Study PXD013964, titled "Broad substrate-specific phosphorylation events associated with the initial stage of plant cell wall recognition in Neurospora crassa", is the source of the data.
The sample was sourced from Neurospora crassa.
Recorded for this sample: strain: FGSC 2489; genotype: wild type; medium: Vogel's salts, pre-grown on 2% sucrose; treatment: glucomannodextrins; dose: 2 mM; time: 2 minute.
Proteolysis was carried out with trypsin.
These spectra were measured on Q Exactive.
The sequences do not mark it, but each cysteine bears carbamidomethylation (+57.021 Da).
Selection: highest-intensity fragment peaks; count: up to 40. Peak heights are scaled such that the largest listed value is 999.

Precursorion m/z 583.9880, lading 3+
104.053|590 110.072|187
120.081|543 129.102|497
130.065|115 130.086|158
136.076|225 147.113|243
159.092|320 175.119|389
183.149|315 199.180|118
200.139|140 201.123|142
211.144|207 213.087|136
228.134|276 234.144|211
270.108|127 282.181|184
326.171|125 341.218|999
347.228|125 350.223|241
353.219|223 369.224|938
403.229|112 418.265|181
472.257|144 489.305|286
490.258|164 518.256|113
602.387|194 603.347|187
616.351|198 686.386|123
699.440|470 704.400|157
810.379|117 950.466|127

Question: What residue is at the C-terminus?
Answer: K (lysine).

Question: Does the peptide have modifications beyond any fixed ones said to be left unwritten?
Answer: None to report.

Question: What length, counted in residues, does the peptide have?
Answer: 16 amino acid residues.

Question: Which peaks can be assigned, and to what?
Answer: {"104.053": "imm. M", "120.081": "imm. F", "129.102": "y1-H2O", "130.086": "y1-NH3", "147.113": "y1", "183.149": "internal PL-CO", "201.123": "y4-NH3++", "211.144": "internal PL", "234.144": "y2", "282.181": "internal PLA", "341.218": "y7-H2O++", "347.228": "y3", "350.223": "y7++", "353.219": "internal PLAA", "418.265": "y4", "472.257": "b4-H2O", "489.305": "y5", "490.258": "b4", "602.387": "y6", "603.347": "b5", "686.386": "b6-H2O", "699.440": "y7", "704.400": "b6", "950.466": "b8"}

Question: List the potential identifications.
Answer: KFVDITMDTPLAALSK
Reliability: 99%

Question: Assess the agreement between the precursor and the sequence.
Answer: Against the calculated m/z of 583.9867, the error is +2.2 ppm.